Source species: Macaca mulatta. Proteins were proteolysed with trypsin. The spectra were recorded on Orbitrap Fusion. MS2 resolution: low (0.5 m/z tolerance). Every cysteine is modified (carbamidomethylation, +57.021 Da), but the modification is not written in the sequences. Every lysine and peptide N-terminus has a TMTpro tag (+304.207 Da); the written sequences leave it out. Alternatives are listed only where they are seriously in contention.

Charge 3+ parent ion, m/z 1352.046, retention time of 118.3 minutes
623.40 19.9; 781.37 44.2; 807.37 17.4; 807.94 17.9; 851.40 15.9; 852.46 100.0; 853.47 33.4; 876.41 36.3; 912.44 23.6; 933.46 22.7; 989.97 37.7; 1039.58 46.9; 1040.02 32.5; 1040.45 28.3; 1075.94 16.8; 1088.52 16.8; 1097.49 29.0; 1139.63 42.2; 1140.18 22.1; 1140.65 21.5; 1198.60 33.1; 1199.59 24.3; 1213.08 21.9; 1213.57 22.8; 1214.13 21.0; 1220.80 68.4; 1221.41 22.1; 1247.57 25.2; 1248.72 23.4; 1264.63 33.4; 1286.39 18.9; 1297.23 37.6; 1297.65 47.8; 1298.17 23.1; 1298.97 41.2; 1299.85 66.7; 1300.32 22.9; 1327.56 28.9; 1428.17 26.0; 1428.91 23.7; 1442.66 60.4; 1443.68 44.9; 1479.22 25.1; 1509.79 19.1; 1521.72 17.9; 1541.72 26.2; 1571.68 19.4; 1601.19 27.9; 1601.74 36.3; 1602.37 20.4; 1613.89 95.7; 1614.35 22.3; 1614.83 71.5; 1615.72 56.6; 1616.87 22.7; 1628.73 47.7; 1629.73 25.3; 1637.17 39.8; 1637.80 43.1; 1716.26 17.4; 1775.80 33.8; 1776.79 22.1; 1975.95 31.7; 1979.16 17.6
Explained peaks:
623.40	y3 +TAK
781.37	y5 +SA
912.44	y6 +M
1097.49	y8 +GQ
1198.60	y9 +T
1327.56	y10 +E
1442.66	y11 +D
1541.72	y12 +V
1628.73	y13 +S
1775.80	y14 +F
1975.95	y16 +AE
1601.74	y27^2+
852.46	b2 +KD
876.41	b10^2+
933.46	b11^2+ +N
1979.16	b12 +I
989.97	b12^2+
1039.58	b13^2+ +V
1139.63	b15^2+ +AE
1213.57	b16^2+ +F
1428.17	b20^2+
1571.68	b23^2+ +TGQ
1637.17	b24^2+ +M
1716.26	b26^2+ +SA
1247.57	b17-H2O^2+
1297.23	b18-H2O^2+
1479.22	b21^2+ or y25-H2O^2+
853.47	b2 isotope
1199.59	y9 isotope
1443.68	y11 isotope
1629.73	y13 isotope
1776.79	y14 isotope
Rank 1: KDPEGLFLQDNIVAEFSVDETGQMSATAK isolated at M+1
Match confidence: toss-up, 45%
Close rivals: something unlisted, toss-up, 55%